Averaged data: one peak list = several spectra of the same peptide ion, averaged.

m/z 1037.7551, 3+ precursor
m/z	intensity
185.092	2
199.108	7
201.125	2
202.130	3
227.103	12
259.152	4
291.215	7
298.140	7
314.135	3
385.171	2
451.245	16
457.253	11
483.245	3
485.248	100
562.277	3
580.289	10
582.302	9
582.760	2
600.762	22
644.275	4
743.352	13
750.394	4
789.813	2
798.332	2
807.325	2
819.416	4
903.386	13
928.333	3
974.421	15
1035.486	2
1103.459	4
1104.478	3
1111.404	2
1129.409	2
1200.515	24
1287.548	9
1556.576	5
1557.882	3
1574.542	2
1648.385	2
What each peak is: 291.215 is y1 | 451.245 is y2 | 580.289 is y3 | 743.352 is y4 | 903.386 is y5 | 974.421 is y6 | 1103.459 is y7 | 1200.515 is y8 | 600.762 is y8²⁺ | 1287.548 is y9 | 644.275 is y9²⁺ | 202.130 is b1 | 259.152 is b2 | 485.248 is b4 | 582.302 is b5 | 750.394 is b7 | 562.277 is y3-H2O | 819.416 is b8-H3PO4 | 1035.486 is b10-H3PO4 | 457.253 is a4 | 185.092 is int. SP | 199.108 is int. PE-CO | 201.125 is int. SL | 227.103 is int. PE | 298.140 is int. PEA | 314.135 is int. SPE | 385.171 is int. SPEA | 1104.478 is y7 13C
Leading candidate: (+144.10)-GGPEPPAS(+79.97)SEM(+15.99)DDNSLSPEAC(+57.02)YEC(+57.02)K(+144.10)
Match confidence: toss-up
Other candidates: (+144.10)-GGPEPPASS(+79.97)EM(+15.99)DDNSLSPEAC(+57.02)YEC(+57.02)K(+144.10) - long shot; (+144.10)-GGPEPPASSEM(+15.99)DDNS(+79.97)LSPEAC(+57.02)YEC(+57.02)K(+144.10) - long shot
Too few site-determining ions to place the modification firmly.
From protein: Fibrillin-1 (Fbn1, Q61554)
Residues: 2697-2721

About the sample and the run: The sample analysed here came from Mus musculus. Which fragmentation method? HCD.